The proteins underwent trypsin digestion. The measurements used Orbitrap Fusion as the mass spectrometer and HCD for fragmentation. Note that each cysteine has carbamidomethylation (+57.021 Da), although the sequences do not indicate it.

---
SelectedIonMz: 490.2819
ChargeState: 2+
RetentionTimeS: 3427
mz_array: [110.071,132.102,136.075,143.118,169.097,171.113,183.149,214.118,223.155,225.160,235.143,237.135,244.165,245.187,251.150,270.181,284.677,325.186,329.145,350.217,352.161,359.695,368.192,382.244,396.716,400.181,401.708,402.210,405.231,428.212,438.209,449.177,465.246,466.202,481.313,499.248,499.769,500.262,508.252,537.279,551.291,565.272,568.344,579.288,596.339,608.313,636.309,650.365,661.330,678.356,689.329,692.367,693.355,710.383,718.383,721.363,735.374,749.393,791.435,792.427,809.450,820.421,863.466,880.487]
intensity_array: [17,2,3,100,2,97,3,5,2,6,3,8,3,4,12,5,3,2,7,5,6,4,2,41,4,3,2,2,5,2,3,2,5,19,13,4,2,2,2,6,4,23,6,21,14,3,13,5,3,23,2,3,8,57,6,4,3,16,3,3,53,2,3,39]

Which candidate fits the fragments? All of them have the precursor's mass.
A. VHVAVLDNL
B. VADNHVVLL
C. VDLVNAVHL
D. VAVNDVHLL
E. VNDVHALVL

D, sequence VAVNDVHLL. b and y ions that find a matching peak: 3 for A, 10 for B, 2 for C, 14 for D and 8 for E.

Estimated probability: 0.99
Peak identities: immonium H at 110.071 | y1 at 132.102 | a2 at 143.118 | b2 at 171.113 | VN internal at 214.118 | HL-CO internal at 223.155 | VH internal at 237.135 | y2 at 245.187 | HL internal at 251.150 | b3 at 270.181 | VND internal at 329.145 | VHL internal at 350.217 | DVH internal at 352.161 | b7++ at 368.192 | y3 at 382.244 | y7-NH3++ at 396.716 | AVND internal at 400.181 | y7++ at 405.231 | VNDV internal at 428.212 | DVHL internal at 465.246 | NDVH internal at 466.202 | y4 at 481.313 | b5 at 499.248 | y5 at 596.339 | y6-H2O at 692.367 | y6-NH3 at 693.355 | y6 at 710.383 | b7 at 735.374 | y7-H2O at 791.435 | y7-NH3 at 792.427 | y7 at 809.450 | y8-NH3 at 863.466 | y8 at 880.487